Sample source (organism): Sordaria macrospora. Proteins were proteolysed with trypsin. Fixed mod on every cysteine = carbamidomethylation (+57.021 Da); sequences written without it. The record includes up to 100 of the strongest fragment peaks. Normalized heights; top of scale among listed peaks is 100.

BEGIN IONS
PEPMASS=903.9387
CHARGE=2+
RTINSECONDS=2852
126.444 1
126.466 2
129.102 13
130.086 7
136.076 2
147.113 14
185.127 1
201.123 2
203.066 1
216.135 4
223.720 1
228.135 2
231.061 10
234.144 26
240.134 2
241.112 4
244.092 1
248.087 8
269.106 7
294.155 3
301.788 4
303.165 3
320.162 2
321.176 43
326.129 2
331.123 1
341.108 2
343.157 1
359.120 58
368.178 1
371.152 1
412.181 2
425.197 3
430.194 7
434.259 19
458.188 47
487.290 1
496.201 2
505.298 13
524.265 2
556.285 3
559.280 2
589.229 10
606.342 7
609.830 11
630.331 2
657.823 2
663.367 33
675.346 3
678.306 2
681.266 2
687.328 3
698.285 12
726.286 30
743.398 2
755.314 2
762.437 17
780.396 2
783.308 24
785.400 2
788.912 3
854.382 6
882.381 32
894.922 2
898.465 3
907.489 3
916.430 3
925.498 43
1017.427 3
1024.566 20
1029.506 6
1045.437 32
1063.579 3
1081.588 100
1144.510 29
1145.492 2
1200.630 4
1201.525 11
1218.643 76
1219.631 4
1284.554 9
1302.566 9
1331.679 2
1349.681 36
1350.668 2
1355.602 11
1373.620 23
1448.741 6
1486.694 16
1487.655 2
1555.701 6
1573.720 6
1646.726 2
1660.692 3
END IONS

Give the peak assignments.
[(147.113, "y1 +K"), (234.144, "y2 +S"), (321.176, "y3 +S"), (434.259, "y4 +L"), (505.298, "y5 +A"), (606.342, "y6 +T"), (663.367, "y7 +G"), (762.437, "y8 +V"), (925.498, "y9 +Y"), (1024.566, "y10 +V"), (1081.588, "y11 +G"), (1218.643, "y12 +H"), (609.830, "y12++"), (1349.681, "y13 +M"), (675.346, "y13++"), (1448.741, "y14 +V"), (788.912, "y15++ +Q"), (231.061, "b2 +DD"), (359.120, "b3 +Q"), (458.188, "b4 +V"), (589.229, "b5 +M"), (726.286, "b6 +H"), (783.308, "b7 +G"), (882.381, "b8 +V"), (1045.437, "b9 +Y"), (1144.510, "b10 +V"), (1201.525, "b11 +G"), (1302.566, "b12 +T"), (1373.620, "b13 +A"), (1486.694, "b14 +L"), (1573.720, "b15 +S"), (129.102, "y1-H2O"), (130.086, "y1-NH3"), (216.135, "y2-H2O"), (303.165, "y3-H2O"), (487.290, "y5-H2O"), (907.489, "y9-H2O"), (1063.579, "y11-H2O"), (1200.630, "y12-H2O"), (1331.679, "y13-H2O"), (780.396, "y15-NH3++"), (341.108, "b3-H2O"), (1284.554, "b12-H2O"), (1355.602, "b13-H2O"), (678.306, "b13-H2O++"), (1555.701, "b15-H2O"), (203.066, "a2"), (331.123, "a3"), (430.194, "a4"), (755.314, "a7"), (854.382, "a8"), (894.922, "p-H2O++"), (185.127, "int AL"), (201.123, "int LS"), (228.135, "int QV"), (241.112, "int MH-CO"), (244.092, "int DQ"), (269.106, "int MH"), (294.155, "int HGV"), (320.162, "int GVY"), (326.129, "int MHG"), (368.178, "int VMH"), (425.197, "int VMHG"), (136.076, "imm. Y")]

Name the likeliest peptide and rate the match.
DDQVMHGVYVGTALSSK
Reliability: near certain, 99%

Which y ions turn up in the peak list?
y1, y2, y3, y4, y5, y6, y7, y8, y9, y10, y11, y12, y13, y14 and y15.

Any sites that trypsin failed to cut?
No site was missed.